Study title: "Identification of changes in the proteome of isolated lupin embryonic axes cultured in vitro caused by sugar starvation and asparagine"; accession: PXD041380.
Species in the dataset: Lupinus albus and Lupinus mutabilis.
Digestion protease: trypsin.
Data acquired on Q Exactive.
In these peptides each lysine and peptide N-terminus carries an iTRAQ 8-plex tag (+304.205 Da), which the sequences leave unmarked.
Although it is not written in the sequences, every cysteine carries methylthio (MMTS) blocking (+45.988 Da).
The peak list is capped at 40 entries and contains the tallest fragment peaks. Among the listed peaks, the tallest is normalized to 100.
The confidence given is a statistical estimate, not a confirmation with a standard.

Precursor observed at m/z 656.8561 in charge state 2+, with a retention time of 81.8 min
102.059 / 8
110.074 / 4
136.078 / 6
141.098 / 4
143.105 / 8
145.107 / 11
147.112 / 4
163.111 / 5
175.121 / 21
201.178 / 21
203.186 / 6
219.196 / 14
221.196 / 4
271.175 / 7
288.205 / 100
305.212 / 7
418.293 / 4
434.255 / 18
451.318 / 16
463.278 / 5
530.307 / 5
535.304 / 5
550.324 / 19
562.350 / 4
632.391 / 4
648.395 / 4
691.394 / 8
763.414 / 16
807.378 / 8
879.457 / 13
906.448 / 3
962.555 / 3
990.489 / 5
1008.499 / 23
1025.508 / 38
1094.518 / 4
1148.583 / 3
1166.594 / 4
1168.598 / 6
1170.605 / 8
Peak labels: 175.121 y1+ | 271.175 y2-NH3+ | 288.205 y2+ | 305.212 tag ion | 434.255 b1+ | 535.304 b2+ | 648.395 b3+ | 763.414 b4+ | 879.457 y7+ | 1025.508 b6+
Candidate: ETLDFDIR
Probability: 99%
Lower-ranked matches: n/a
Formula: C51[13C]7H93N14[15N]O19 | Monoisotopic mass: 1311.6977 Da | Precursor error: -0.1 ppm | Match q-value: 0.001 | Residues whose order the peaks leave open: F5-D6